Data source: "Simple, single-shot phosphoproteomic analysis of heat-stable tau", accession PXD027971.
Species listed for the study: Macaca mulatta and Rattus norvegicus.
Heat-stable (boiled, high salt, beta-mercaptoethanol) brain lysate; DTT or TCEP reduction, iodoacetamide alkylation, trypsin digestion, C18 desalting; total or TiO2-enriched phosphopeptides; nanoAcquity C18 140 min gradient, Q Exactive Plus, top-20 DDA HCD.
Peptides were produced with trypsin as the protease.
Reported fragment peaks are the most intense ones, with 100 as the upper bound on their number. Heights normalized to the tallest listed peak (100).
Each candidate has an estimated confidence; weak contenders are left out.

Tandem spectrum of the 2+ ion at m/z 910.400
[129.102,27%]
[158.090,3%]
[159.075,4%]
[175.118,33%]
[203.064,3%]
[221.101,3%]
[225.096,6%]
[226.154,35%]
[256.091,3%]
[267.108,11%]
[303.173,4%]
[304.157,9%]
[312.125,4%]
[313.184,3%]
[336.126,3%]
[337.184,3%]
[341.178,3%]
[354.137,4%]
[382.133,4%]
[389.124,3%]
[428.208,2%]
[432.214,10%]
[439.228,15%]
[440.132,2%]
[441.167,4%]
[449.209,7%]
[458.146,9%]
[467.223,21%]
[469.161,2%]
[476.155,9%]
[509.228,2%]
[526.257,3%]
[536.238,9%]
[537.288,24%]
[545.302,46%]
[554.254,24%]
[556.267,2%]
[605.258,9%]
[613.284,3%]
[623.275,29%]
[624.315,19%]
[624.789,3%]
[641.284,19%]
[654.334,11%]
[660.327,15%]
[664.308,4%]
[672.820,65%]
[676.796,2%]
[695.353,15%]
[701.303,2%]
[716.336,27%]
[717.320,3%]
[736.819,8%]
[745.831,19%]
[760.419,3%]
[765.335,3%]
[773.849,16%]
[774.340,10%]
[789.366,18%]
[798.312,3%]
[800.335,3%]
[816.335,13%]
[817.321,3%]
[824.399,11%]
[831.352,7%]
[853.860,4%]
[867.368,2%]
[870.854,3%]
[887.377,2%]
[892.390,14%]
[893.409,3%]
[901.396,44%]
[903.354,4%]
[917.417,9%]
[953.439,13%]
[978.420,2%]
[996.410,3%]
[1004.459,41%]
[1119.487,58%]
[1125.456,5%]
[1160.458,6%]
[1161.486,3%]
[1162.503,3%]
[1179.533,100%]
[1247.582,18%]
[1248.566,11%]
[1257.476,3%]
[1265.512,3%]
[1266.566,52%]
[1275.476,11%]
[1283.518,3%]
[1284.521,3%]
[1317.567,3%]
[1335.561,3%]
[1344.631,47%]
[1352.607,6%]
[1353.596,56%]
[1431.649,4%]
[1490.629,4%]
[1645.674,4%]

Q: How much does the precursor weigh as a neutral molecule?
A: Neutral mass = 2 × (m/z − 1.00728) = 1818.785 Da.

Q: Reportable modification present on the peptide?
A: No modifications to list.

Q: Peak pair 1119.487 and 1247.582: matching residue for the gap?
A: Here the gap is 128.095, a match for lysine (K) with its residue mass of 128.095.

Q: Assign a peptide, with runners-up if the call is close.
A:
  GTDDSPKDSQEDLQER	confident

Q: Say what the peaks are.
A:
- 175.118: y1 +R
- 304.157: y2 +E
- 432.214: y3 +Q
- 545.302: y4 +L
- 660.327: y5 +D
- 789.366: y6 +E
- 917.417: y7 +Q
- 1004.459: y8 +S
- 1119.487: y9 +D
- 1247.582: y10 +K
- 1344.631: y11 +P
- 672.820: y11++
- 1431.649: y12 +S
- 716.336: y12++
- 773.849: y13++ +D
- 831.352: y14++ +D
- 159.075: b2 +GT
- 389.124: b4 +DD
- 476.155: b5 +S
- 701.303: b7 +PK
- 816.335: b8 +D
- 903.354: b9 +S
- 1160.458: b11 +QE
- 1275.476: b12 +D
- 1645.674: b15 +LQE
- 158.090: y1-NH3
- 664.308: y11-NH3++
- 765.335: y13-NH3++
- 256.091: b3-H2O
- 458.146: b5-H2O
- 798.312: b8-H2O
- 1257.476: b12-H2O
- 901.396: precursor-H2O++
- 203.064: DS internal
- 226.154: PK internal
- 313.184: SPK internal
- 341.178: PKD internal
- 428.208: DSPK internal
- 556.267: PKDSQ internal
Another precursor seems to contribute: LSEHSSPEEEASPHQR [z=2] - y2 303.173, b4 467.223, y4 537.288, b5 554.254, y5 624.315, b6 641.284, y6 695.353, y7 824.399, y8 953.439, b10 1125.456, y10 1179.533, y11 1266.566, y12 1353.596